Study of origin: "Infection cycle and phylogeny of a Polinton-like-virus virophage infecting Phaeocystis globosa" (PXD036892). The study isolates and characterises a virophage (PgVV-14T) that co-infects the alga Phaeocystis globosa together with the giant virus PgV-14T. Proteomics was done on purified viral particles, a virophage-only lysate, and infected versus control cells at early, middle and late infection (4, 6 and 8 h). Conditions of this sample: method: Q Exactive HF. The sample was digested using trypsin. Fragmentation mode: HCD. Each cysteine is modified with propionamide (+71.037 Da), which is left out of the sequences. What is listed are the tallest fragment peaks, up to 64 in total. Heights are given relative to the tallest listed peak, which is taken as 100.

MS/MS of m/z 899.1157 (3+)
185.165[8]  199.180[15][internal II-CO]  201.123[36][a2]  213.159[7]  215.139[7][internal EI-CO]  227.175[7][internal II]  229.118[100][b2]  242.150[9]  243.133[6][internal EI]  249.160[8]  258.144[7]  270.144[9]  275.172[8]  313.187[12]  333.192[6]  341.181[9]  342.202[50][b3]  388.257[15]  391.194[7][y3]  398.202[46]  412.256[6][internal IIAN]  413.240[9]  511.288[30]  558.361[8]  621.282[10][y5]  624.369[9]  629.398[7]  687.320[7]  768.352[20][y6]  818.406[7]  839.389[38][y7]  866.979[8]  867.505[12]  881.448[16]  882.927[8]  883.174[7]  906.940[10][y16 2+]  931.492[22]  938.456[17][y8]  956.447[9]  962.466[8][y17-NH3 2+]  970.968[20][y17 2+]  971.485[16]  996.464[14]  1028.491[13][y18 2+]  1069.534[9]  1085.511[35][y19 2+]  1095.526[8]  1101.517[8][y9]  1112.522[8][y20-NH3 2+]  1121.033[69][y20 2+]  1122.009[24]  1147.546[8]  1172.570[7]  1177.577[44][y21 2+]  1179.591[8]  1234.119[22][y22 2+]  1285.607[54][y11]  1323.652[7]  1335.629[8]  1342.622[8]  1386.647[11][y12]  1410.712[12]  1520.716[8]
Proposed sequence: VEIIANDQGNRVTPSYVAFTESER (prob. 99%)
Modifications: none | Formula: C116H183N33O41 | Calculated monoisotopic mass: 2694.3249 Da | Precursor error: +0.1 ppm | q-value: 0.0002 | Protein: Uncharacterized protein (PANT1444_LOCUS8548, A0A7S0EII7) | Neutral mass: 2694.325 Da